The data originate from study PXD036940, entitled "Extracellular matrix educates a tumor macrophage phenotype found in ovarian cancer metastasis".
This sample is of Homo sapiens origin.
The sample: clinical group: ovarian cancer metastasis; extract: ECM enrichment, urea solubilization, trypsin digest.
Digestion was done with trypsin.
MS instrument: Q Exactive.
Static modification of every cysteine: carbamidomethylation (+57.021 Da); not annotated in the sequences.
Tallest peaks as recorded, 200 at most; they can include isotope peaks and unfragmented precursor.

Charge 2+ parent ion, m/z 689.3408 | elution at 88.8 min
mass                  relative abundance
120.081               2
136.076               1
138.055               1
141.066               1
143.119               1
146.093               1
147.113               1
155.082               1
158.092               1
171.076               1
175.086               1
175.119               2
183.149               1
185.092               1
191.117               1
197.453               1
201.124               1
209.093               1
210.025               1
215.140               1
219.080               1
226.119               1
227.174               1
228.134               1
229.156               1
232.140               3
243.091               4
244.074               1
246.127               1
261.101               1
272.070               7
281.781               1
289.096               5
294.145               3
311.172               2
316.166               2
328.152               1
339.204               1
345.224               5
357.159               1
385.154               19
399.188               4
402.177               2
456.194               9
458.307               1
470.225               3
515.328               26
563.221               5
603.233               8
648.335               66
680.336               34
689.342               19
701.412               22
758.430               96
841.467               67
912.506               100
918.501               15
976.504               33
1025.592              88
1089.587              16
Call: QCLAM(+15.99)GWGLLGR
Confidence: confident
Mods: oxidation on M5; Elemental formula: C59H96N18O16S2; Calculated mass: 1376.6693 Da; Precursor mass error: -1.6 ppm; Intensity explained: 81%; Bonds covered: 9 of 11; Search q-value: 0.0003; Protein: Neutrophil elastase (ELANE, P08246); Residues: 150-161; Cleavage: one end was not made by the enzyme
Matched peaks: 175.119 is y1; 232.140 is y2; 345.224 is y3; 458.307 is y4; 515.328 is y5; 701.412 is y6; 758.430 is y7; 976.504 is y9; 1089.587 is y10; 289.096 is b2; 402.177 is b3; 158.092 is y1-NH3; 841.467 is y8-CH4SO; 912.506 is y9-CH4SO; 1025.592 is y10-CH4SO; 272.070 is b2-NH3; 385.154 is b3-NH3; 456.194 is b4-NH3; 261.101 is a2; 680.336 is precursor-H2O++; 689.342 is precursor++; 219.080 is int(AM(+15.99)); 227.174 is int(LL)